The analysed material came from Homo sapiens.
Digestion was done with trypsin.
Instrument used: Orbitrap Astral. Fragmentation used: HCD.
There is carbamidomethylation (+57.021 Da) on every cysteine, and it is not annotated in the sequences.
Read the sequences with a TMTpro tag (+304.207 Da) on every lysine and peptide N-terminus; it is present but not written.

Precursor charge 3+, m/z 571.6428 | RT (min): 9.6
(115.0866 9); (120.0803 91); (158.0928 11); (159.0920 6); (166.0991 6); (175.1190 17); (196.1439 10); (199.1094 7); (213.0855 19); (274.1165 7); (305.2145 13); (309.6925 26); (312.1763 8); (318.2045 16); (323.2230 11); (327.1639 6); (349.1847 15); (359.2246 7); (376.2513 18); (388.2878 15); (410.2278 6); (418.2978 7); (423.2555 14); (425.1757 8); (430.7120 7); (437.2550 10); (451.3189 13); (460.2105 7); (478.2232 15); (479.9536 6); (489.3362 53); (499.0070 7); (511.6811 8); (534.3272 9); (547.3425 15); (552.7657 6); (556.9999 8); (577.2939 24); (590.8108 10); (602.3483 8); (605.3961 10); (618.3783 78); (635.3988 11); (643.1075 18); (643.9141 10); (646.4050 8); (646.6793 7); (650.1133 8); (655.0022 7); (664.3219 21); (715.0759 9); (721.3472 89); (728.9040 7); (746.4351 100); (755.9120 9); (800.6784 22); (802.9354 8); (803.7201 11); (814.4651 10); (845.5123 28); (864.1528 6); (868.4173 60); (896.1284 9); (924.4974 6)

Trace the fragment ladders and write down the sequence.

The uncharged mass of the precursor at m/z 571.6428 (3+) is 1711.907 Da.

The y series is read from the C-terminus and starts from water plus a proton (19.018):
y1 175.1190: +156.1012 = R
y3 349.1847: +174.0657 = maybe S + S
y4 478.2232: +129.0385 = E
y5 577.2939: +99.0707 = V
y6 664.3219: +87.0280 = S
y7 721.3472: +57.0253 = G
y8 868.4173: +147.0701 = F
The gap from the last y ion to the whole peptide (MH+) is 844.50, which corresponds to residues not identified by this step

b series, read from the N-terminus, starting from a proton (1.007):
b1 376.2513: +375.2440 = A with the terminal +304.21
b2 489.3362: +113.0849 = L/I
b3 618.3783: +129.0421 = E
b4 746.4351: +128.0568 = Q
b5 845.5123: +99.0772 = V

These steps get as far as ALEQVFGSVE[174.0657]R, leaving the gaps open. L = Leu or Ile.

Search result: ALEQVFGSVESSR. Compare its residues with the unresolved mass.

174.0657: SS, 174.064 by calculation
The whole peptide comes to 1711.907 Da, against 1711.907 measured.

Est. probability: 99%
Matched peaks: immonium F = 120.0803, y1-NH3 = 158.0928, y1 = 175.1190, whole tag = 305.2145, y3 = 349.1847, b1 = 376.2513, y4-H2O = 460.2105, y4 = 478.2232, b2 = 489.3362, y5 = 577.2939, b3 = 618.3783, y6 = 664.3219, y7 = 721.3472, b4 = 746.4351, b5 = 845.5123, y8 = 868.4173